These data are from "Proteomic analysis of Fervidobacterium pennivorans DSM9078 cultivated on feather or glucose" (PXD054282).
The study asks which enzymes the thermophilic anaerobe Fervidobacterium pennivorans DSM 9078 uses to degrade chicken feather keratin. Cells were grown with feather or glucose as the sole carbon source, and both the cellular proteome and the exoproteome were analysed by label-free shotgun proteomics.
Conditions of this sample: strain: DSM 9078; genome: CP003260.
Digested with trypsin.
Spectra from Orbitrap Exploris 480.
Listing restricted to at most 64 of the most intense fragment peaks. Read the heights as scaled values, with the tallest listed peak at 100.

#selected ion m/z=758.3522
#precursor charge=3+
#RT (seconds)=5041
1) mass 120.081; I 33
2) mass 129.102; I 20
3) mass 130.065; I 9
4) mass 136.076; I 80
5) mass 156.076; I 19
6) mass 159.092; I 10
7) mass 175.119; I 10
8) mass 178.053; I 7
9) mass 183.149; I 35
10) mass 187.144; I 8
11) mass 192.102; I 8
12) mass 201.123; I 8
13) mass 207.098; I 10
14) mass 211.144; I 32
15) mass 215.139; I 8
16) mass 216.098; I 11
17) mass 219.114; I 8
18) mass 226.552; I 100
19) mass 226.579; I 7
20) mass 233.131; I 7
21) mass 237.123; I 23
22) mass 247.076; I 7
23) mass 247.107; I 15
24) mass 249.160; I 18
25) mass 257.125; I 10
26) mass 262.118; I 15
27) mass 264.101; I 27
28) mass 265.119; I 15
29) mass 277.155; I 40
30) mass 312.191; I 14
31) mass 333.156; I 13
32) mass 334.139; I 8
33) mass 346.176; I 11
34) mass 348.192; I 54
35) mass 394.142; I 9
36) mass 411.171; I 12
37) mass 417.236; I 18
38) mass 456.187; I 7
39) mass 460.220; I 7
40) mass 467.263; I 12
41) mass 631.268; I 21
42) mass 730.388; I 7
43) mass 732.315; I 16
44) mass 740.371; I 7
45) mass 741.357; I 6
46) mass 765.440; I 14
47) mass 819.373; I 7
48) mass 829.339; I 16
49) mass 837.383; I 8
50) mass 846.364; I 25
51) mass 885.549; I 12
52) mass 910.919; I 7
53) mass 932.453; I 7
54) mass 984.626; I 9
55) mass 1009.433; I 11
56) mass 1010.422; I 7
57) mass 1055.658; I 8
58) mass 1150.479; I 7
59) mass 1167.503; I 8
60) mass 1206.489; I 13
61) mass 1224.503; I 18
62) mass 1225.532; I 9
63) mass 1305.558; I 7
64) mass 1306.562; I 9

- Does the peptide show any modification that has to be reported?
  No, there is none to report.

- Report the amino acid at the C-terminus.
  Histidine (H).

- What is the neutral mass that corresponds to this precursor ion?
  Multiplying (m/z − 1.00728) by 3 gives a neutral mass of 2272.035 Da.

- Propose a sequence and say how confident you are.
  YTVADWTIVGGTYNTGDTTTH
Conf.: 99%
Could also be: -

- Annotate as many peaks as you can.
  136.08 (imm(Y)) | 156.08 (y1) | 159.09 (imm(W)) | 216.10 (internal GGT) | 237.12 (a2) | 247.11 (b2-H2O) | 257.13 (y2) | 265.12 (b2) | 346.18 (b3-H2O) | 631.27 (y6) | 732.32 (y7) | 819.37 (b7-H2O) | 829.34 (y8-NH3) | 837.38 (b7) | 846.36 (y8) | 910.92 (y17-H2O++) | 932.45 (b8-H2O) | 1009.43 (y9) | 1150.48 (y11-NH3) | 1167.50 (y11) | 1206.49 (y12-H2O) | 1224.50 (y12) | 1305.56 (y13-H2O) | 1306.56 (y13-NH3)

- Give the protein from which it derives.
  Uncharacterized protein (Ferpe_1924, H9UEN0), residues 171 to 191.

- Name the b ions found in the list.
  b2 and b7.

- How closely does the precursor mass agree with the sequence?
  The error is +2.8 ppm relative to the theoretical m/z of 758.3501.

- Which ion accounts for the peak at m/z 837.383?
  m/z 837.383 is b7: the first 7 residues (YTVADWT), charge 1+.